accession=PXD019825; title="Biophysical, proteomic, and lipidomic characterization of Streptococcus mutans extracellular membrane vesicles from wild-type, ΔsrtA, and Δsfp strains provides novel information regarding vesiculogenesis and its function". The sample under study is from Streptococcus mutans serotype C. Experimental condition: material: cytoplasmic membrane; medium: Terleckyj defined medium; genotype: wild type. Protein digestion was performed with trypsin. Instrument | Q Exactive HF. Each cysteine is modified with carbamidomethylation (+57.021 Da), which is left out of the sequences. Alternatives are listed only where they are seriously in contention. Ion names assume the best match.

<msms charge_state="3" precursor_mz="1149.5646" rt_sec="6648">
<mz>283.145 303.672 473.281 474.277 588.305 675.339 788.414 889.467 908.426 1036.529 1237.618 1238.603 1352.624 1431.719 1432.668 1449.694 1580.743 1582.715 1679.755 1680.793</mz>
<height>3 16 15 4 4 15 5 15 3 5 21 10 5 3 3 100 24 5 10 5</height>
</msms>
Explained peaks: y4 (473.281), y5 +D (588.305), y6 +S (675.339), y7 +I (788.414), y8 +T (889.467), y9 +F (1036.529), y11 +SN (1237.618), y12 +D (1352.624), y13 +P (1449.694), y14 +M (1580.743), y13-17 (1432.668)
Assignment: TKLGQTNVADGTLSYFAVMPDSNFTISDNLAR (very likely)
Share of listed intensity explained: 78%; Backbone bonds with an ion: 10 of 31; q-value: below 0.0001; Observed mass: 3445.672 Da